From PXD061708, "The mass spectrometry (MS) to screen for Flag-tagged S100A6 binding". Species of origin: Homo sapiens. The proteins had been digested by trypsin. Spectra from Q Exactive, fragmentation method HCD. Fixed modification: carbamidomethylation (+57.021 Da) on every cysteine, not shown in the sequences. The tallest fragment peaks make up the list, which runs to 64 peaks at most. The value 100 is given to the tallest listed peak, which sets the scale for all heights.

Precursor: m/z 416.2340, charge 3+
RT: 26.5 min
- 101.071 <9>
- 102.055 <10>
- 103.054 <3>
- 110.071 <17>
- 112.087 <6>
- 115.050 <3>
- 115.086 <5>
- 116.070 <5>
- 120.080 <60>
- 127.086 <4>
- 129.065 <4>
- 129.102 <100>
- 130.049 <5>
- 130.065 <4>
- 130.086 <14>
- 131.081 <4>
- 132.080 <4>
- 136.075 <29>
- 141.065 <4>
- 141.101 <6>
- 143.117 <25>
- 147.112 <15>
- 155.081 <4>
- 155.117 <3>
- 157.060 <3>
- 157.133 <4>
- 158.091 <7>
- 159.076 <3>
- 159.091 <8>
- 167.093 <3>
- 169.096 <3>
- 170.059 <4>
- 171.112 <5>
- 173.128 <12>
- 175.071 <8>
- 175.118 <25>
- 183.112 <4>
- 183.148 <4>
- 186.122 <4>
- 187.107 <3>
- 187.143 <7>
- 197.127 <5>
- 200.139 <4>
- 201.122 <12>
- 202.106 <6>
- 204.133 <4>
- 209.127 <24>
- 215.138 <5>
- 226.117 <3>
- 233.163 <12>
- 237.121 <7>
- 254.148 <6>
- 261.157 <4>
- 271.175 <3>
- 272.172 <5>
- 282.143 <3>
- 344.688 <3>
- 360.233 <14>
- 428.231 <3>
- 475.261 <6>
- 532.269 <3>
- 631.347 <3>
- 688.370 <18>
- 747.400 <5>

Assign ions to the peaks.
y1 147.112; y2 204.133; y3 261.157; y3++ 131.081; y5++ 209.127; y8++ 344.688; b6 688.370; y1-H2O 129.102; y1-NH3 130.086; y2-NH3 187.107; b4-H2O 428.231; immonium E 102.055; immonium F 120.080

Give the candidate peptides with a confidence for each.
AFINLEAAGVGGK
Match probability: 0.85